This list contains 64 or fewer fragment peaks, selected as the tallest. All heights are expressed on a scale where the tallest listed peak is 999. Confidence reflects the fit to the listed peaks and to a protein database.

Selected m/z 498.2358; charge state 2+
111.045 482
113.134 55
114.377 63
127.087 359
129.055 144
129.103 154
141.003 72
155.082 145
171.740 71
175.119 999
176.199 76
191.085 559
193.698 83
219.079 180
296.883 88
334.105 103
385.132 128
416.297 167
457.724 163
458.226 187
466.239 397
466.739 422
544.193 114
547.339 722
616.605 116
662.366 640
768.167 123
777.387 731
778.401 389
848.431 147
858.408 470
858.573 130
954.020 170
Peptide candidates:
  M(ox)ADDMLKR | 0.99
Mods: oxidation on M1
Molecular formula: C39H70N12O14S2
Neutral mass: 994.457 Da
Residues whose order the peaks leave open: L6-K7
Peak labels: y1 = 175.12; y3 = 416.30; y4 = 547.34; y5 = 662.37; y6 = 777.39; y7 = 848.43; b2 = 219.08; b3 = 334.11; b2-CH4SO = 155.08; a2 = 191.09; precursor-CH4SO^2 = 466.24; precursor-CH4SO^2+i = 466.74

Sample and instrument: The sample was obtained from Homo sapiens. The digesting enzyme was trypsin. The fragmentation method was HCD.